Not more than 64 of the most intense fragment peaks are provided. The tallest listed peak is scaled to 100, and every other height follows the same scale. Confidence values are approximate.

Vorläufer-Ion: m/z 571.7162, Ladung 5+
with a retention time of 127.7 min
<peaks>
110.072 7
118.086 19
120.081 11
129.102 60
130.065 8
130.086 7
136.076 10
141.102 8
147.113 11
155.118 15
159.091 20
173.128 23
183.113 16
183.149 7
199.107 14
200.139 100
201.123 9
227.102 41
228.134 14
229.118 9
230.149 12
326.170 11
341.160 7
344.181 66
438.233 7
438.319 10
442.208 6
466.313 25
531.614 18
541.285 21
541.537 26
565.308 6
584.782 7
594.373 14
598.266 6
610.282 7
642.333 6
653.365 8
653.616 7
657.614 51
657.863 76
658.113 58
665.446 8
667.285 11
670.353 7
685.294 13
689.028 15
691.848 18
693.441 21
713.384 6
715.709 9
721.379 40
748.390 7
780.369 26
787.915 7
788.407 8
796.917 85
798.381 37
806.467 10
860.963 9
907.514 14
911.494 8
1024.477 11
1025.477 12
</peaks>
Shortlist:
#1 NIPRLVPGWTKPITIGRHAHGDQYK 99%
PTMs: none | Molecular formula: C130H204N40O33 | Monoisotopic mass: 2853.5514 Da | Bond coverage: 13 of 24 | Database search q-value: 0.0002 | Protein match: Isocitrate dehydrogenase [NADP], mitochondrial (IDH2, P48735) | Position in protein: 156-180 | Taxon: Homo sapiens | Residues whose order the peaks leave open: N1-I2, P3-L5, G8-W9, T14-I15, G16-H20, G21-D22, Q23-Y24
Interpreted peaks:
<peaks>
110.072 7 (imm. H)
118.086 19 (?)
120.081 11 (?)
129.102 60 (y1-H2O)
130.065 8 (?)
130.086 7 (y1-NH3)
136.076 10 (imm. Y)
141.102 8 (?)
147.113 11 (y1)
155.118 15 (?)
159.091 20 (imm. W)
173.128 23 (?)
183.113 16 (?)
183.149 7 (?)
199.107 14 (?)
200.139 100 (a2)
201.123 9 (?)
227.102 41 (?)
228.134 14 (b2)
229.118 9 (?)
230.149 12 (?)
326.170 11 (?)
341.160 7 (internal PGW)
344.181 66 (?)
438.233 7 (y3)
438.319 10 (?)
442.208 6 (internal PGWT)
466.313 25 (internal PRLV)
531.614 18 (y14(3+))
541.285 21 (?)
541.537 26 (?)
565.308 6 (?)
584.782 7 (y10(2+))
594.373 14 (b5)
598.266 6 (?)
610.282 7 (y5)
642.333 6 (?)
653.365 8 (?)
653.616 7 (?)
657.614 51 (?)
657.863 76 (?)
658.113 58 (?)
665.446 8 (a6)
667.285 11 (?)
670.353 7 (?)
685.294 13 (?)
689.028 15 (y18(3+))
691.848 18 (y12(2+))
693.441 21 (b6)
713.384 6 (?)
715.709 9 (?)
721.379 40 (y19(3+))
748.390 7 (y13(2+))
780.369 26 (?)
787.915 7 (y14-H2O(2+))
788.407 8 (y14-NH3(2+))
796.917 85 (y14(2+))
798.381 37 (?)
806.467 10 (?)
860.963 9 (y15(2+))
907.514 14 (?)
911.494 8 (y16(2+))
1024.477 11 (?)
1025.477 12 (?)
</peaks>

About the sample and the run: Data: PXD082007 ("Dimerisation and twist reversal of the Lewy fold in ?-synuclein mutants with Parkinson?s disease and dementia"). The material is from Homo sapiens. Experimental condition: material: brain; extract: sarkosyl-insoluble fraction; method: label-free LC-MS/MS, Q Exactive Plus. The proteins were cleaved with trypsin. Spectra were acquired by HCD fragmentation.